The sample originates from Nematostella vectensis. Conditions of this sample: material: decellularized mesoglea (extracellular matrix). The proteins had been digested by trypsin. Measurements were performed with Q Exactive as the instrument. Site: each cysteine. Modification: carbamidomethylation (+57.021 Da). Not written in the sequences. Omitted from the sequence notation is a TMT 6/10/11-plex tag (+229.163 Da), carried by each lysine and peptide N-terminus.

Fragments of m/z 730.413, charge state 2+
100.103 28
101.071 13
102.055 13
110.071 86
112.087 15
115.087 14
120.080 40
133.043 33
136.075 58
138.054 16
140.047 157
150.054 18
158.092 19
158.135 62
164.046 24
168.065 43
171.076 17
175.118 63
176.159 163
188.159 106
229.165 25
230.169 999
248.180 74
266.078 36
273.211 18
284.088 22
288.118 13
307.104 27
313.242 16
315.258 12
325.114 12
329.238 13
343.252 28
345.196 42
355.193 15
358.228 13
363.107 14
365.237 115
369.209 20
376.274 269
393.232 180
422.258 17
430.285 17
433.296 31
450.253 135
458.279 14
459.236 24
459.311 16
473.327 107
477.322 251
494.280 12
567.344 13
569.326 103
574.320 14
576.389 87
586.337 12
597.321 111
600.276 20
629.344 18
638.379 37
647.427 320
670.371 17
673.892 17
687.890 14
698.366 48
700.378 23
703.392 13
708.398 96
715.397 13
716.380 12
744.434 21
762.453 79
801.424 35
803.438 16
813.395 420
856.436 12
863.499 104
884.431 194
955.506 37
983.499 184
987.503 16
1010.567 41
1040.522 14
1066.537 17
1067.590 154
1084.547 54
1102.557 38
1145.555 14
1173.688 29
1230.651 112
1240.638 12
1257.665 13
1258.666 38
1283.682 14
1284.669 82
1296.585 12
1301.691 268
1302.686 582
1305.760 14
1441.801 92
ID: YGFTDAVTK
P(correct): 99%
Modified residues: only the fixed ones; Chemical formula: C62[13C]8H108N12[15N]2O19; Share of listed intensity explained: 56%; Protein match: Tetraspanin (NEMVEDRAFT_v1g36017, A7RLI5); Species: Nematostella vectensis; Precursor neutral mass: 1458.811 Da; Residues the ladder does not order: none
Peak annotations: {"F immonium": 120.080, "Y immonium": 136.075, "whole tag": 230.169, "internal-TDA": 288.118, "a1": 365.237, "y1": 376.274, "b1": 393.232, "a2": 422.258, "b2": 450.253, "y2-H2O": 459.311, "y2": 477.322, "a3": 569.326, "y3": 576.389, "b3": 597.321, "y4": 647.427, "a4": 670.371, "b4": 698.366, "y5": 762.453, "b5": 813.395, "a6": 856.436, "y6": 863.499, "b6": 884.431, "a7": 955.506, "b7": 983.499, "y7": 1010.567, "b8-H2O": 1066.537, "y8": 1067.590, "b8": 1084.547}